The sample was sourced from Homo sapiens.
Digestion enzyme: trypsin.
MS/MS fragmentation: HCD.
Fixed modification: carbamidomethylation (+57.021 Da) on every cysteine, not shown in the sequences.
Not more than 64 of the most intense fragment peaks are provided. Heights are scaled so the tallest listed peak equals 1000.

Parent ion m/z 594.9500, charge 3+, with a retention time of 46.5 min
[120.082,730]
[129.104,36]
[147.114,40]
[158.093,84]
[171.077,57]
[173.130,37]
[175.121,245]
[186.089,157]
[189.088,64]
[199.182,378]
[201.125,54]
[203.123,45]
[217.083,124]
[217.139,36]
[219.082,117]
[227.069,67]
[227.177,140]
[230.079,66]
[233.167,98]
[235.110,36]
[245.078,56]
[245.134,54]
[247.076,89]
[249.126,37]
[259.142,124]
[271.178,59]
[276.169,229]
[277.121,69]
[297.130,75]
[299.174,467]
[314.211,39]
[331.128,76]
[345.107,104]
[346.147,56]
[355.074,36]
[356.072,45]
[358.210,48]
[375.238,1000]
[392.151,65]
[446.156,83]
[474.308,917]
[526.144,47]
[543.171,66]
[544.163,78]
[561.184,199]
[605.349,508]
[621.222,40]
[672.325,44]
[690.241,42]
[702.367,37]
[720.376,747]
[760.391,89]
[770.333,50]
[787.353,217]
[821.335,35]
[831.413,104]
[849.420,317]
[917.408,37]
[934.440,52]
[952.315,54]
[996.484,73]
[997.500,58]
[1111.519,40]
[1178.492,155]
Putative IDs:
#1 LISENDDFEDMVVTR (99%)
Mods: none
Elemental formula: C75H119N19O29S
Monoisotopic mass: 1781.8142 Da
Precursor mass error: +7.8 ppm
Backbone bonds with an ion: 11 of 14
Measured neutral mass: 1781.828 Da
What each peak is: [(120.08, "immonium F"), (158.09, "y1-NH3"), (173.13, "internal IS-CO"), (175.12, "y1"), (189.09, "internal SE-CO"), (199.18, "a2"), (201.13, "internal IS"), (217.08, "internal SE"), (219.08, "internal DM-CO"), (227.07, "internal ED-H2O"), (227.18, "b2"), (230.08, "internal ND"), (245.08, "internal ED"), (247.08, "internal DM"), (249.13, "internal FE-CO"), (259.14, "y2-NH3"), (276.17, "y2"), (277.12, "internal FE"), (314.21, "b3"), (331.13, "internal SEN"), (345.11, "internal NDD"), (346.15, "internal DMV"), (358.21, "y3-NH3"), (375.24, "y3"), (392.15, "internal DFE"), (446.16, "internal SEND"), (474.31, "y4"), (605.35, "y5"), (672.33, "b6"), (702.37, "y6-H2O"), (720.38, "y6"), (770.33, "b7-NH3"), (787.35, "b7"), (831.41, "y7-H2O"), (849.42, "y7"), (996.48, "y8"), (1111.52, "y9"), (1178.49, "b10")]